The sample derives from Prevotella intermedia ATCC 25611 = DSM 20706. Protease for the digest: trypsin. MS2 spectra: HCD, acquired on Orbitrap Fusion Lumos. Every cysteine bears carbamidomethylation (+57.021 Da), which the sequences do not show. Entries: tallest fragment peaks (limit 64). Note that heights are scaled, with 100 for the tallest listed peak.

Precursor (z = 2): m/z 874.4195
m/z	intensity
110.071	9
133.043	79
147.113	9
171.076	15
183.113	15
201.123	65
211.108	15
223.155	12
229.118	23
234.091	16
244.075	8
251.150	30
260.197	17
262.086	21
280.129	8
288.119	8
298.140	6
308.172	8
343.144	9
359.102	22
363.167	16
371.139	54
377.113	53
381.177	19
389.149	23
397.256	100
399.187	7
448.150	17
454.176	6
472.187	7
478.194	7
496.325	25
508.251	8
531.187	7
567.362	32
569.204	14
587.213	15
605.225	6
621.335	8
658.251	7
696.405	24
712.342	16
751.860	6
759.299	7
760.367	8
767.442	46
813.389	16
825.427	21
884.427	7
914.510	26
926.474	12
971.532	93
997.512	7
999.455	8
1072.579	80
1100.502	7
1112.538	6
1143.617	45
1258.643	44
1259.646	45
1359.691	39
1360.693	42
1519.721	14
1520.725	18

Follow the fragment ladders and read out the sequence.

Converting the precursor at m/z 874.4195 (2+) to neutral mass gives 1746.824 Da.

y ions: C-terminus first, starting mass water plus a proton (19.018):
y1 147.113: +128.095 = K
y2 260.197: +113.084 = L/I
y3 397.256: +137.059 = H
y4 496.325: +99.069 = V
y5 567.362: +71.037 = A
y6 696.405: +129.043 = E
y7 767.442: +71.037 = A
y8 914.510: +147.068 = F
y9 971.532: +57.022 = G
y10 1072.579: +101.047 = T
y11 1143.617: +71.038 = A
y12 1258.643: +115.026 = D
y13 1359.691: +101.048 = T
y14 1519.721: +160.030 = C(+57.02)
Intact peptide (MH+) less the final y ion: 228.11 = possibly D + L/I, or E + V, or M + P

The b series is read from the N-terminus and starts from a proton (1.007):
b2 229.118: +228.111 = possibly D + L/I, or E + V, or M + P
b3 389.149: +160.031 = C(+57.02)
b5 605.225: +216.076 = possibly D + T, or E + S

Reading, N- to C-terminus: [228.111 Da]CTDATGFAEAVHLK (unresolved stretches are given as masses). Leu and Ile weigh the same, so both are written L.

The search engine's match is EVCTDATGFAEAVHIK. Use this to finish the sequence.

- EV: calculated 228.111, observed 228.111
Its calculated mass is 1746.825 Da, and the precursor gives 1746.824.

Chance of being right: 99%
Fragment annotation: 397.256 [y3] | 971.532 [y9] | 1072.579 [y10] | 133.043 [imm C(cam)] | 201.123 [a2] | 371.139 [b3-H2O] | 377.113 [internal CTD] | 767.442 [y7] | 1143.617 [y11] | 1259.646 [y12 isotope] | 1258.643 [y12] | 1360.693 [y13 isotope] | 1359.691 [y13] | 567.362 [y5] | 251.150 [internal HI] | 914.510 [y8] | 496.325 [y4] | 696.405 [y6] | 229.118 [b2] | 389.149 [b3] | 359.102 [internal CTD-H2O] | 262.086 [internal CT] | 1520.725 [y14 isotope] | 260.197 [y2] | 448.150 [internal CTDA] | 234.091 [internal CT-CO] | 587.213 [b5-H2O] | 211.108 [b2-H2O] | 1519.721 [y14] | 223.155 [internal HI-CO] | 147.113 [y1] | 110.071 [imm H] | 760.367 [y14++] | 288.119 [internal TDA] | 308.172 [internal AVH] | 244.075 [internal CT-H2O] | 658.251 [b6-H2O] | 472.187 [b4-H2O] | 759.299 [b7-H2O] | 605.225 [b5]